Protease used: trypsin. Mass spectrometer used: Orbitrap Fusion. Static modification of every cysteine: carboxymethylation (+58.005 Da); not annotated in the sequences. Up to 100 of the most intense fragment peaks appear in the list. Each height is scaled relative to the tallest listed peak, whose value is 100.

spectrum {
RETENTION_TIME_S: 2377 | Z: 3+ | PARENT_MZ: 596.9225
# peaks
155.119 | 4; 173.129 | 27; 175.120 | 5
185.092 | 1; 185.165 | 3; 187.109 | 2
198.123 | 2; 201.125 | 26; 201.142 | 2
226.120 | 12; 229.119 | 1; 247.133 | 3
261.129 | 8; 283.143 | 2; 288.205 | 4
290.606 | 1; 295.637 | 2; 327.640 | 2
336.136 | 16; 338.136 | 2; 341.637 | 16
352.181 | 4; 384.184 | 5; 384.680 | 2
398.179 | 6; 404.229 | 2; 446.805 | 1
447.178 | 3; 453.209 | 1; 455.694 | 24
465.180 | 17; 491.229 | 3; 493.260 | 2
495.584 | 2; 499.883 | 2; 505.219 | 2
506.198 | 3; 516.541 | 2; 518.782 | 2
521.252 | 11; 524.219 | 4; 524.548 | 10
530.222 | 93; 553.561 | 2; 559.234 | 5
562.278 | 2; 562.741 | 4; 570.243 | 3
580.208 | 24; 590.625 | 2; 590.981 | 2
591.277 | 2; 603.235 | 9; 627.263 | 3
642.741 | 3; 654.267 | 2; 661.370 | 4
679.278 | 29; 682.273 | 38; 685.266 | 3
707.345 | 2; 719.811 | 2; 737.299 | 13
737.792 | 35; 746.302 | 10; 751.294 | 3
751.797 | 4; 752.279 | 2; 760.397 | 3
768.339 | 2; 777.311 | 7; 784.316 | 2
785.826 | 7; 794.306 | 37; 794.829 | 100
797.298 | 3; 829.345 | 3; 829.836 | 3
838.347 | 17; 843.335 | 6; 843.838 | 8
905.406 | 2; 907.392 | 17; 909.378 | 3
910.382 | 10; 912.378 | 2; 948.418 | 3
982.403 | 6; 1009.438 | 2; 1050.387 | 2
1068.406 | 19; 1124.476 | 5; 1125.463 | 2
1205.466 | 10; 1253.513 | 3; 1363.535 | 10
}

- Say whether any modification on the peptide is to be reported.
  None to report.

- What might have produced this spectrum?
  LSPQGTHCLDVDECR
Certainty: confident, 99%

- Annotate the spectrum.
  y13^2 794.83; y13^3 530.22; y11^2 682.27; y6 794.31; y12-NH3^2 737.79; y5 679.28; a2 173.13; b2 201.13; y4 580.21; y8 1068.41; y7 907.39; y14^2 838.35; y3 465.18; y2 336.14; y12-H2O^2 737.30; int PQ 226.12; int PQGTH 521.25; y11 1363.54; y12^2 746.30; y9 1205.47; y9^2 603.24; y13-H2O^2 785.83; y1 175.12; y14^3 559.23; b7-H2O^2 352.18; y14-H2O^2 829.35; y14-NH3^2 829.84; int PQ-CO 198.12; int PQG 283.14; y8-H2O 1050.39; int LD 229.12; int SP 185.09; y4^2 290.61